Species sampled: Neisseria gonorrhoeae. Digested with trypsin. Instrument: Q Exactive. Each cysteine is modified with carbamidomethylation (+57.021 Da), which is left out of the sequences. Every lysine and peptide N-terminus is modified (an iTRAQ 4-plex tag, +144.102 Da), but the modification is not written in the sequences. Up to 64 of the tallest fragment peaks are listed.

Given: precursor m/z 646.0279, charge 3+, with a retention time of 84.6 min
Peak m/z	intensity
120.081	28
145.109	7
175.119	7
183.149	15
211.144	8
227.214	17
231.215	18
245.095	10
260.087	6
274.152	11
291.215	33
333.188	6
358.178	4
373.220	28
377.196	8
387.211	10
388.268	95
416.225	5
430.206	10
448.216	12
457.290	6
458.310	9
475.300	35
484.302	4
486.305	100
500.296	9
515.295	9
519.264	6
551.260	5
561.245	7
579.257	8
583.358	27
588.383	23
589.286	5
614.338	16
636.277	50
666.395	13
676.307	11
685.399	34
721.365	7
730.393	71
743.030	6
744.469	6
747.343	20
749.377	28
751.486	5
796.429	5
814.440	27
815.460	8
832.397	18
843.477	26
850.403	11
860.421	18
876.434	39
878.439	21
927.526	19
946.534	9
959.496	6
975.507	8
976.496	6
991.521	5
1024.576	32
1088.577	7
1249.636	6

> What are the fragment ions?
m/z 291.215: y1 +K
m/z 388.268: y2 +P
m/z 475.300: y3 +S
m/z 588.383: y4 +I
m/z 744.469: y6 +GV
m/z 946.534: y8 +SD
m/z 274.152: b1 +E
m/z 373.220: b2 +V
m/z 486.305: b3 +L
m/z 583.358: b4 +P
m/z 730.393: b5 +M[Oxidation]
m/z 843.477: b6 +L
m/z 1249.636: b10
m/z 457.290: y3-H2O
m/z 666.395: b5-CH4SO
m/z 458.310: a3
m/z 183.149: int LP-CO
m/z 211.144: int LP
m/z 245.095: int PM[Oxidation]
m/z 260.087: int SDG
m/z 358.178: int LPM[Oxidation]
m/z 120.081: imm(F)
m/z 145.109: tag ion

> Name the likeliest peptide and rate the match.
{"EVLPM[Oxidation]LFSDGVISPK": "confident, 99%"}
Looks chimeric with: DTSMGLTPLEGLVM[Oxidation]GTR (3+), giving y1 175.119, y3 333.188, b3 448.216, b4 579.257, b5 636.277, y8 878.439, y9 991.521, y10 1088.577